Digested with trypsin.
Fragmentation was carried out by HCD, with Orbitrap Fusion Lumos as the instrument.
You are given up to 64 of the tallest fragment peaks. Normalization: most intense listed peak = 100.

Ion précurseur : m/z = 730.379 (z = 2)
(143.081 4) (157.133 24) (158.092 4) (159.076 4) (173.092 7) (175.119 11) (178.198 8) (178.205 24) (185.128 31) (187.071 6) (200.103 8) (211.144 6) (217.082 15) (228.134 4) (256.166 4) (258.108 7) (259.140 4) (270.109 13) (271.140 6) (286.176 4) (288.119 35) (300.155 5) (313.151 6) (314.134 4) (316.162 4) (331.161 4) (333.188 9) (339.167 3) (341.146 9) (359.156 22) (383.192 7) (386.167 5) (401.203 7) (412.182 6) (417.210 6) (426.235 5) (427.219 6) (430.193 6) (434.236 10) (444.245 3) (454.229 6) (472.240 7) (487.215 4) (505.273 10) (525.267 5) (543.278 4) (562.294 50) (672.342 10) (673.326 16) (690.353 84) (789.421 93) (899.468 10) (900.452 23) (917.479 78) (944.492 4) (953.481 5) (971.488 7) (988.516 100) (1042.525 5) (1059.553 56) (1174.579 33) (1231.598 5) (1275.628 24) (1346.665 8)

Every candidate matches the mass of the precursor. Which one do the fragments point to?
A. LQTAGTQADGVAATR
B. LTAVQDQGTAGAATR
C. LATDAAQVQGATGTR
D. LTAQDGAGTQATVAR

Which one? C, LATDAAQVQGATGTR. Matched b and y ions stand at 3 for A, 5 for B, 18 for C and 4 for D.

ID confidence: 0.99
Peak labels:
mz,ion
988.516,y10
789.421,y8
690.353,y7
917.479,y9
1059.553,y11
562.294,y6
288.119,internal ATD
1174.579,y12
185.128,b2
1275.628,y13
157.133,a2
900.452,y9-NH3
359.156,internal ATDA
673.326,y7-NH3
217.082,internal TD
270.109,internal ATD-H2O
175.119,y1
672.342,y7-H2O
899.468,y9-H2O
434.236,y4
505.273,y5
333.188,y3
200.103,internal AQ
1346.665,y14
173.092,internal AT
258.108,internal DAA
383.192,b4-H2O
472.240,b5
401.203,b4
971.488,y10-NH3
187.071,internal DA
271.140,internal AAQ
454.229,b5-H2O
417.210,y4-NH3
1042.525,y11-NH3
525.267,b6-H2O
386.167,internal DAAQ
228.134,internal QV
331.161,internal ATGT
158.092,y1-NH3
259.140,y2-NH3
159.076,internal TG
143.081,internal AA
316.162,y3-NH3
286.176,b3
543.278,b6
444.245,a5